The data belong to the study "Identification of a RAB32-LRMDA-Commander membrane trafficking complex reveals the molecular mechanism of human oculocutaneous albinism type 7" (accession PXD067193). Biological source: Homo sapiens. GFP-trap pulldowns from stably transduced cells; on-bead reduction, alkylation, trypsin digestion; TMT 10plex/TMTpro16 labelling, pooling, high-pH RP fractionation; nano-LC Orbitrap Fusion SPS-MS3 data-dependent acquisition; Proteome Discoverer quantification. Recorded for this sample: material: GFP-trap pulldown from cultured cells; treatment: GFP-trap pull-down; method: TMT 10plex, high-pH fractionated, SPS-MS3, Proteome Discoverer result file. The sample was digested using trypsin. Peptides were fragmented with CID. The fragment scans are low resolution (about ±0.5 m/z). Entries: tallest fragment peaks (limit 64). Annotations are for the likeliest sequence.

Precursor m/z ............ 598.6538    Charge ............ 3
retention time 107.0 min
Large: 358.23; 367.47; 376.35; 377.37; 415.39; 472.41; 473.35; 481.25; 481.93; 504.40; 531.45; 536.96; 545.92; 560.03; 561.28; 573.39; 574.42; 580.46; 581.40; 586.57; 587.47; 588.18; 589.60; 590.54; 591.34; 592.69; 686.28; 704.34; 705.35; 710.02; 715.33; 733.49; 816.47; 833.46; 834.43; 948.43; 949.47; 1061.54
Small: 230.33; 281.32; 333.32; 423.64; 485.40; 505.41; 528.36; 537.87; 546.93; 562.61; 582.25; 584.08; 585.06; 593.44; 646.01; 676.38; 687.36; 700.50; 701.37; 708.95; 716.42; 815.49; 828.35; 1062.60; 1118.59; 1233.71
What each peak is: 376.35 y1 +K[TMT6plex], 504.40 y2 +Q, 561.28 y3 +G, 281.32 y3^2, 676.38 y4 +D, 733.49 y5 +G, 481.25 y7^2 +DL, 545.92 y8^2 +E, 708.95 y11^2 +NVL, 591.34 b5, 704.34 b6 +L, 833.46 b7 +E, 948.43 b8 +D, 1061.54 b9 +L, 531.45 b9^2, 1118.59 b10 +G, 560.03 b10^2, 1233.71 b11 +D, 646.01 b12^2 +G, 710.02 b13^2 +Q, 358.23 y1-18, 472.41 y7-18^2, 536.96 y8-18^2, 573.39 b5-18, 592.69 parent-18^3, 377.37 y1+i, 705.35 b6+i, 834.43 b7+i, 949.47 b8+i, 1062.60 b9+i
Plausible peptides:
1) YTLNVLEDLGDGQK[TMT6plex] | very high
PTMs: a TMT 6/10/11-plex tag on K14 | Elemental formula: C76[13C]4H129N18[15N]O27 | Mass error: -0.8 ppm | Matched intensity: 60% | Source protein: Plastin-3 (PLS3, P13797) | Position in protein: 505-518 | Observed mass: 1792.940 Da | Order not shown by the fragments: Y1-L3, N4-V5